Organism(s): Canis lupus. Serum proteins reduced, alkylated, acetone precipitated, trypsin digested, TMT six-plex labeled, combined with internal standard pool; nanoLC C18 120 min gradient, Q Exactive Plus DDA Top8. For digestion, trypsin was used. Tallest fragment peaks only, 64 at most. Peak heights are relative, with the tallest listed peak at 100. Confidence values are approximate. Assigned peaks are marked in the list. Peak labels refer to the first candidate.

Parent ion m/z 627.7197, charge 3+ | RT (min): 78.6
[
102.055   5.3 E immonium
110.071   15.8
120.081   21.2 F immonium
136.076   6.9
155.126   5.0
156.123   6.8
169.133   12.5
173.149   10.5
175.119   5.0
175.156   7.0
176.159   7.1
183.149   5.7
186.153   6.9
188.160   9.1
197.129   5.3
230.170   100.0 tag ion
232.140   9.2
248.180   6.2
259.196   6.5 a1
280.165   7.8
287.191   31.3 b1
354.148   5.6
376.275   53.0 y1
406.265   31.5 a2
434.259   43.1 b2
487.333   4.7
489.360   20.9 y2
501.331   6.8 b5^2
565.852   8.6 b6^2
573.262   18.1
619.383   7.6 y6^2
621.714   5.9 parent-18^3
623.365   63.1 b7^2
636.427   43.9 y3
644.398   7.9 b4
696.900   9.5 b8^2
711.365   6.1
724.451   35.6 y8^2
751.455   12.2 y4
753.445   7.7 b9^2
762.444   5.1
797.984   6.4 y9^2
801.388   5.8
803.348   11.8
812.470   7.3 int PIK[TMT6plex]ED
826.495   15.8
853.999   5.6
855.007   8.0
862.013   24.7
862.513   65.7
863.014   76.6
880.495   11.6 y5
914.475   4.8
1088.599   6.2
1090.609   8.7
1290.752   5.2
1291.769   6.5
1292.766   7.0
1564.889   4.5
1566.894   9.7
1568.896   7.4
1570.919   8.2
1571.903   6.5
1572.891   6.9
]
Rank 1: [TMT6plex]-GFPIK[TMT6plex]EDFLK[TMT6plex]
Assignment confidence: very high, 99%
Precursor mass error: -0.4 ppm
Backbone bonds with an ion: 8 of 9
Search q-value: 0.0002
Measured neutral mass: 1880.137 Da
Stretches of unproven order: P3-I4